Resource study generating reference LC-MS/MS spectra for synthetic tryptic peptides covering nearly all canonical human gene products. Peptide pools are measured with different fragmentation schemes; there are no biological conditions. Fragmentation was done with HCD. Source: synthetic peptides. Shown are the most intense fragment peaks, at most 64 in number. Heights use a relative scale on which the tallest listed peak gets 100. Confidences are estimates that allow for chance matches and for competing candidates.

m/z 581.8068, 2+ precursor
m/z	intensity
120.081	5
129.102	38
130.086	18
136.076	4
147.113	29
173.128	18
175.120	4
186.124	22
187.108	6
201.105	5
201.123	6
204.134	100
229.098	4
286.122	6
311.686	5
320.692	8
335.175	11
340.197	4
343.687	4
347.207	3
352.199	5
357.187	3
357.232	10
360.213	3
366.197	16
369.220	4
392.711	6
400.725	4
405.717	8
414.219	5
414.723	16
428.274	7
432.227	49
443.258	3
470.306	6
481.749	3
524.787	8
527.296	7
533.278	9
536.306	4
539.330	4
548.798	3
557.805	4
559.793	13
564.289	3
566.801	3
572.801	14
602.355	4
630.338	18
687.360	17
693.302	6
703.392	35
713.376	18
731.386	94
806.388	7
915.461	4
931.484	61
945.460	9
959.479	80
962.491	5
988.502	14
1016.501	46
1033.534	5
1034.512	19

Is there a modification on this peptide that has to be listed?
Yes. On the peptide: carbamidomethylation on C5.

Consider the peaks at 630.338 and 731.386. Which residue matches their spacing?
The gap equals 101.048 and corresponds to threonine (T), which has a residue mass of 101.048.

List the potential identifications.
1) SIRIC(cam)TPMGK, near certain, 99%

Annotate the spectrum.
y1-H2O 129.10, y1-NH3 130.09, y1 147.11, a2 173.13, y2-H2O 186.12, y2-NH3 187.11, b2 201.12, y2 204.13, PMG internal 286.12, y3 335.18, b3-NH3 340.20, b6++ 366.20, b7-H2O++ 405.72, y4-H2O 414.22, b7++ 414.72, y4 432.23, b4 470.31, y8++ 481.75, y5 533.28, prec-H2O++ 572.80, b5 630.34, y6 693.30, a6 703.39, b6-H2O 713.38, b6 731.39, y7 806.39, a8 931.48, y8-NH3 945.46, b8 959.48, y8 962.49, a9 988.50, b9 1016.50

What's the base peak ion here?
m/z 204.134 is assigned as y2, that is, the last 2 residues (GK), charge 1+.

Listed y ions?
y1, y2, y3, y4, y5, y6, y7 and y8.

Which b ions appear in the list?
b2, b4, b5, b6, b7, b8 and b9.

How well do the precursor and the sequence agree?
-0.7 ppm, based on a calculated m/z of 581.8072.